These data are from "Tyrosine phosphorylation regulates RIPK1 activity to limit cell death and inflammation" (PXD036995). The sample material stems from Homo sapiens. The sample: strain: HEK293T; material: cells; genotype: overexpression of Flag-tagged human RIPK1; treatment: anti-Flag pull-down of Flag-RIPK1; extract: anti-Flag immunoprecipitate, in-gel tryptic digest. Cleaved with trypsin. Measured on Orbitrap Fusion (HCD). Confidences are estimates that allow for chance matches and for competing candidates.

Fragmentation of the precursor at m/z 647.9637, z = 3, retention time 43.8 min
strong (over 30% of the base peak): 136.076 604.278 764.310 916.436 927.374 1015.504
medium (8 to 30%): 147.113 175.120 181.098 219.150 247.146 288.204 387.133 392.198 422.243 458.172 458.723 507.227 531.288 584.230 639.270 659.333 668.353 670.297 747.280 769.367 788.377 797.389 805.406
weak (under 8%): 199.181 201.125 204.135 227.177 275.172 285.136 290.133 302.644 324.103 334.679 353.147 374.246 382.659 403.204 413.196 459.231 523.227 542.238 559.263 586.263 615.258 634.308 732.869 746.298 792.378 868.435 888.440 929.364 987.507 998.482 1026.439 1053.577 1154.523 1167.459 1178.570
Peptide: FVFHQEQVYC[+57.0215]PDC[+71.0371]AK
Conf.: 0.75
Runners-up: n/a
Annotated peaks: 136.076 is immonium Y | 147.113 is y1 | 201.125 is y2-NH3 | 219.150 is a2 | 247.146 is b2 | 285.136 is FH internal | 302.644 is y5 2+ | 324.103 is YC[+57.0215] internal | 382.659 is y6 2+ | 387.133 is PDC[+71.0371] internal | 392.198 is y3 | 413.196 is FHQ internal | 458.172 is PDC[+71.0371]A internal | 458.723 is b7 2+ | 507.227 is y4 | 523.227 is HQEQ internal | 542.238 is FHQE internal | 586.263 is y5-H2O | 604.278 is y5 | 659.333 is b5 | 746.298 is y6-H2O | 747.280 is y6-NH3 | 764.310 is y6 | 788.377 is b6 | 888.440 is a7 | 916.436 is b7 | 927.374 is y7 | 987.507 is a8 | 998.482 is b8-NH3 | 1015.504 is b8 | 1026.439 is y8 | 1178.570 is b9